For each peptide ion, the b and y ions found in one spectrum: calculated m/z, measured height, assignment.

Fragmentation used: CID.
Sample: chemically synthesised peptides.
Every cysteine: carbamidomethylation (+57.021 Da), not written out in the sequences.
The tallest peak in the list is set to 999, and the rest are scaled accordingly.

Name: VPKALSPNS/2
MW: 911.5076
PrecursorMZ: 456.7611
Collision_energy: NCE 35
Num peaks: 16
197.1284 50 b2
220.0928 30 y2
298.6920 50 b6 2+
317.1456 330 y3
325.2234 40 b3
347.2183 40 b7 2+
396.2605 100 b4
404.1776 999 y4
407.2269 879 y8 2+
509.3446 619 b5
588.2988 30 y6
596.3766 360 b6
693.4294 30 b7
716.3937 140 y7
807.4723 30 b8
813.4465 130 y8

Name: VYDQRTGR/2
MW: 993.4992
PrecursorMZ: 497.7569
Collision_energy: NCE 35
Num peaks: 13
175.1190 30 y1
232.1404 20 y2
263.1390 20 b2
309.1775 999 y5 2+
333.1881 70 y3
366.6910 80 y6 2+
378.1660 10 b3
448.2227 50 y7 2+
489.2892 170 y4
617.3478 10 y5
662.3256 20 b5
732.3748 20 y6
820.3948 30 b7

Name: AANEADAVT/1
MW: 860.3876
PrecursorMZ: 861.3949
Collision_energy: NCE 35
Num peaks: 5
457.2041 10 b5
572.2311 30 b6
643.2682 170 b7
719.3206 20 y7
742.3366 999 b8

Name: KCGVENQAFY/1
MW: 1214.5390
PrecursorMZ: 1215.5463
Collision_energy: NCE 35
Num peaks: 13
400.1867 20 y3
445.2228 30 b4
528.2453 50 y4
574.2654 130 b5
642.2882 20 y5
688.3083 130 b6
771.3308 20 y6
816.3669 200 b7
870.3992 200 y7
887.4040 430 b8
927.4207 30 y8
1034.4724 999 b9
1087.4513 120 y9